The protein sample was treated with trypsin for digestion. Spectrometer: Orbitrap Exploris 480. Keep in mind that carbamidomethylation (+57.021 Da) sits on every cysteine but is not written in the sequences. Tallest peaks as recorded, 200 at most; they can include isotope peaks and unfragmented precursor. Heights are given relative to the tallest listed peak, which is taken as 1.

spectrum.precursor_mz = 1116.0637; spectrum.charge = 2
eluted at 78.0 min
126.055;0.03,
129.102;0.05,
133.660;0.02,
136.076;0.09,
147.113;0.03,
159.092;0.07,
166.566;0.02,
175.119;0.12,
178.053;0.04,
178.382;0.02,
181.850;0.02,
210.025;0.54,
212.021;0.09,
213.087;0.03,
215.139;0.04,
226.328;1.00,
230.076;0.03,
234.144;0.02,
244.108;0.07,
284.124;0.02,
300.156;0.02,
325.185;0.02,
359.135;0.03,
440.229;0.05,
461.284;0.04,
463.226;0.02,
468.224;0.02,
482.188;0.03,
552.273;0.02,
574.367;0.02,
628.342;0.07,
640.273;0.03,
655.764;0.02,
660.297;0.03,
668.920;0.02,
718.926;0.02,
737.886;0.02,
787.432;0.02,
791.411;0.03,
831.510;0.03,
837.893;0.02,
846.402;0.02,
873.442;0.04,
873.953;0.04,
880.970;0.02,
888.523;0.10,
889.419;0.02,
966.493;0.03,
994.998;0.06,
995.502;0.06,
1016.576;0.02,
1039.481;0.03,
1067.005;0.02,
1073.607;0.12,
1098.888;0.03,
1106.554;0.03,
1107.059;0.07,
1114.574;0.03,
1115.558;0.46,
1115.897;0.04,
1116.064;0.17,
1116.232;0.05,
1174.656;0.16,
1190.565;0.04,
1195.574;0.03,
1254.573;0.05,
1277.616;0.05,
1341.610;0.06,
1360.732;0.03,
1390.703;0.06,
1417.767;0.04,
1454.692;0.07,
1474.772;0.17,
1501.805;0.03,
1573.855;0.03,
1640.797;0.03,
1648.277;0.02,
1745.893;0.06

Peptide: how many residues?
Peptide length = 22 residues.

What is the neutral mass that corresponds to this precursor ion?
Take the m/z, subtract 1.00728, multiply what remains by 2, and you get 2230.113 Da.

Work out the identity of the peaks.
175.12 y1 | 461.28 y4 | 574.37 y5 | 831.51 y8 | 888.52 y9 | 1016.58 y10 | 1073.61 y11 | 1174.66 y12 | 1360.73 y13 | 1417.77 y14 | 1474.77 y15 | 737.89 y15++ | 1573.86 y16 | 787.43 y16++ | 1745.89 y18 | 873.44 y18++ | 966.49 y19++ | 995.00 y20++ | 300.16 b3 | 468.22 b4-H2O | 640.27 b6-H2O | 1039.48 b10-H2O | 215.14 a2 | 1107.06 parent-H2O++ | 1116.06 parent++ | 359.14 int WGD | 159.09 W immonium | 995.50 y20++ isotope

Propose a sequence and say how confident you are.
EIGWGDVGGWTGQGGSILGTKR
Assignment confidence: 0.99
Competing matches: none close

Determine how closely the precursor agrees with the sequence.
Calculation gives m/z 1116.0638, hence an error of -0.1 ppm.

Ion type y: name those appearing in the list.
y1, y4, y5, y8, y9, y10, y11, y12, y13, y14, y15, y16, y18, y19 and y20.